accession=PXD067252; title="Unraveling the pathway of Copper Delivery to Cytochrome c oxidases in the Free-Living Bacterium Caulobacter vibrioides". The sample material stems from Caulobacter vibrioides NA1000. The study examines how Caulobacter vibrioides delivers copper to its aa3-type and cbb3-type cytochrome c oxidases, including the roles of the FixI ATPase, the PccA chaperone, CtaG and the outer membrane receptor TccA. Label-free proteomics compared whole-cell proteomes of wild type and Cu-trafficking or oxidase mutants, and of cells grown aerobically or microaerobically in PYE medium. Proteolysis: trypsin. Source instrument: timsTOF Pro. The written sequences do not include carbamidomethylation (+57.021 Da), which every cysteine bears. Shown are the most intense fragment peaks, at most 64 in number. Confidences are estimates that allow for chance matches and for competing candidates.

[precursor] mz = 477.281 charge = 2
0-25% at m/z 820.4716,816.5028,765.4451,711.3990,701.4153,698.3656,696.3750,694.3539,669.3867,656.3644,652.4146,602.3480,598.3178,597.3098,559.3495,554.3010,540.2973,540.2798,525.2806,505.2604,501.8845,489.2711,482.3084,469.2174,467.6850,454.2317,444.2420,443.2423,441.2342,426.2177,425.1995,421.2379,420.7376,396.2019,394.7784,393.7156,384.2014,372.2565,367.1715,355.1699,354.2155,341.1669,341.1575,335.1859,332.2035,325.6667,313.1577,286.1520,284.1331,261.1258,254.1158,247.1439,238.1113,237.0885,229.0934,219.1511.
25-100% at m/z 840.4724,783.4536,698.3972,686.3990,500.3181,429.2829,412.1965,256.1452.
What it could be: {"LGPWAGKPK": "almost certain"}
Elemental formula: C46H72N12O10
Theoretical neutral mass: 952.5494 Da
Explained intensity: 51%
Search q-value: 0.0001
Protein match: Conserved hypothetical secreted protein (CCNA_03780, A0A0H3CD68)
Location: 198-206
Taxon: Caulobacter vibrioides
Precursor neutral mass: 952.547 Da
Annotated peaks:
- y5, 500.3181
- y6, 686.3990
- y7, 783.4536
- y4, 429.2829
- y8, 840.4724
- int(GPWA), 412.1965
- y8^2, 420.7376
- int(GPW), 341.1575
- b5, 525.2806
- y3, 372.2565
- y6-NH3^2, 335.1859
- int(WAGK), 443.2423
- int(AGKP), 354.2155